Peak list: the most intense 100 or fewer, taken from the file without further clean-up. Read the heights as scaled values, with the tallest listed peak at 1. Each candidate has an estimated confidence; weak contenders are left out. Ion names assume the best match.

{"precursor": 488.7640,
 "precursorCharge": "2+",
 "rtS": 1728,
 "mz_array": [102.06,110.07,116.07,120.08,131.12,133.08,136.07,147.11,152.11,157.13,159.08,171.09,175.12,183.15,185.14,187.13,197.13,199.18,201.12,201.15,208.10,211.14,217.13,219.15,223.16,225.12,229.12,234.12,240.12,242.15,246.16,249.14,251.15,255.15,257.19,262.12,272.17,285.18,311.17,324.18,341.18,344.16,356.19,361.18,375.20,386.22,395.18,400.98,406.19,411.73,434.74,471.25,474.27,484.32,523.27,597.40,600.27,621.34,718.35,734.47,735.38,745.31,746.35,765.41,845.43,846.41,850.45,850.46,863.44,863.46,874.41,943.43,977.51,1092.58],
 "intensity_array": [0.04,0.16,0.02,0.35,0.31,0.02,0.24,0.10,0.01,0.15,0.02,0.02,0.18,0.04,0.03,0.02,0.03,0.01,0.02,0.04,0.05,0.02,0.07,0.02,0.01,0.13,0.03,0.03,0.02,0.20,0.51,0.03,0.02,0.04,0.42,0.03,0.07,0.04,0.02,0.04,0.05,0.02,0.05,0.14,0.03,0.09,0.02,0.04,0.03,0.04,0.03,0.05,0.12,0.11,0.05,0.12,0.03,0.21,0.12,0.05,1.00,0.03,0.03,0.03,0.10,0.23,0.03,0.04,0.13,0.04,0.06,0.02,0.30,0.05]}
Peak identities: 175.12 y1, 246.16 y2, 361.18 y3, 474.27 y4, 621.34 y5, 311.17 y5^2+, 735.38 y6, 863.44 y7, 242.15 b2, 356.19 b3, 344.16 y3-NH3, 229.12 y4-NH3^2+, 718.35 y6-NH3, 845.43 y7-H2O, 846.41 y7-NH3, 234.12 NF-CO internal, 262.12 NF internal, 375.20 NFL internal, 120.08 imm(F)
Match: LQNFLDAR - secure, 99%
Modified residues: none
Elemental formula: C43H69N13O13
Theoretical neutral mass: 975.5138 Da
Share of listed intensity explained: 49%
Precursor neutral mass: 975.513 Da

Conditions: Proteins were subjected to digestion with trypsin.